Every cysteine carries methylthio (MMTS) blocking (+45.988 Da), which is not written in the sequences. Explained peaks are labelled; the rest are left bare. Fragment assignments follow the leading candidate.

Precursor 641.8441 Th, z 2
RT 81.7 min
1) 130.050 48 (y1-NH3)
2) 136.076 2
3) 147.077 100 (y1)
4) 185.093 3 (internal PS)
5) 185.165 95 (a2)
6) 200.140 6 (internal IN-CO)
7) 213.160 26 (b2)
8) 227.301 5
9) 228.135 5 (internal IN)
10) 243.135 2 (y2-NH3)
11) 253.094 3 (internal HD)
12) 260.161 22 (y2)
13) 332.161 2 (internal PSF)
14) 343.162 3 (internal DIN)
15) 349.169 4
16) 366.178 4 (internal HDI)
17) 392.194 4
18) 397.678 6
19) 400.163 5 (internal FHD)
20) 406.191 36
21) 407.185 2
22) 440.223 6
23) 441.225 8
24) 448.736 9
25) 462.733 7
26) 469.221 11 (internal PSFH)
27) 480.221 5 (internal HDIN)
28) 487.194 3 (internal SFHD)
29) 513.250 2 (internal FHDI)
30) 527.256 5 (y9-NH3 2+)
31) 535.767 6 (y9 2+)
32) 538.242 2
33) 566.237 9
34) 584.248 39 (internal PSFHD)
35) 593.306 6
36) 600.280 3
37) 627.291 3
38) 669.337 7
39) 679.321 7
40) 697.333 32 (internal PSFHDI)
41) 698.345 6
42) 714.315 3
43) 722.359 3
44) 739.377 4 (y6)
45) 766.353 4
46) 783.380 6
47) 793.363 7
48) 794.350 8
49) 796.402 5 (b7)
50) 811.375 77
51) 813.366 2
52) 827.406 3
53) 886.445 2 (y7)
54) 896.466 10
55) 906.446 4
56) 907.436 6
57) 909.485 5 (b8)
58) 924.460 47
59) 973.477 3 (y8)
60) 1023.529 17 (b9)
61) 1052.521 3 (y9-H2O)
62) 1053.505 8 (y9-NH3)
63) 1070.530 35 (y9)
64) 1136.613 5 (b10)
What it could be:
#1 VLPSFHDINIQ [99%]
Theoretical neutral mass: 1281.6717 Da | Mass error: +1.5 ppm | Matched intensity: 62% | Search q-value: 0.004 | Measured neutral mass: 1281.674 Da | Peptide ends: one end was not made by the enzyme

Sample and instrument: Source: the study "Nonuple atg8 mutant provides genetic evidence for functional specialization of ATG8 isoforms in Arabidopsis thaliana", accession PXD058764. The sample was taken from Arabidopsis thaliana. Experimental condition: strain: Col-0; material: seedlings, 7-day-old; extract: streptavidin pull-down of biotinylated proteins, on-bead trypsin digest. Enzymatic digestion was performed using trypsin. Acquisition details: instrument Orbitrap Exploris 480, fragmentation HCD.